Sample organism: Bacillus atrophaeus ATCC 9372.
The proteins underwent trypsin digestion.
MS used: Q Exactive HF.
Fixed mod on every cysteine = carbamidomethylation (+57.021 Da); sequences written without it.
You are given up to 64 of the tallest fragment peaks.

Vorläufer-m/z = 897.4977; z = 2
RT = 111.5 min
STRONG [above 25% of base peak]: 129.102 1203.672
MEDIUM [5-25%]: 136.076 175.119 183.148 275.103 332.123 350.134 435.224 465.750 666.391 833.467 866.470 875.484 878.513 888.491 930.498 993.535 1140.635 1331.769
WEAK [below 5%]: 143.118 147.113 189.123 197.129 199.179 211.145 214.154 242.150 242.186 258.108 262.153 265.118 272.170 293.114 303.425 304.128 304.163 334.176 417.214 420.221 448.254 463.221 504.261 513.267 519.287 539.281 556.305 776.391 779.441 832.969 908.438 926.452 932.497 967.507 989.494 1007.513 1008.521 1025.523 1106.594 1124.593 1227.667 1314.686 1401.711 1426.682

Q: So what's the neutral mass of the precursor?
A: Multiplying (m/z − 1.00728) by 2 gives a neutral mass of 1792.981 Da.

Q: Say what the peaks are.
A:
175.119  y1 +R
262.153  y2 +S
420.221  y4 +SA
519.287  y5 +V
779.441  y7 +FL
878.513  y8 +V
993.535  y9 +D
1203.672  y11 +PL
1331.769  y12 +K
666.391  y12²⁺
832.969  y15²⁺ +YGL
293.114  b2 +EY
350.134  b3 +G
463.221  b4 +L
275.103  b2-H2O
332.123  b3-H2O
265.118  a2
435.224  a4
888.491  parent-H2O²⁺
183.148  internal PL-CO
211.145  internal PL
242.186  internal LK
334.176  internal YGL
136.076  immonium Y

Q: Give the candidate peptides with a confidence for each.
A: EYGLKPLDVFLVSASR
ID confidence: secure, 99%
Other candidates: -

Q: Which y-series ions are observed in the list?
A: y1, y2, y4, y5, y7, y8, y9, y11, y12 and y15.

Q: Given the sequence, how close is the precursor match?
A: Computed m/z 897.4934, giving +4.7 ppm error.

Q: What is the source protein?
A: GTP-binding protein YqeH (BATR1942_11155, A0ABM5LZ54), residues 127 to 142.

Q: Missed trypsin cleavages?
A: None.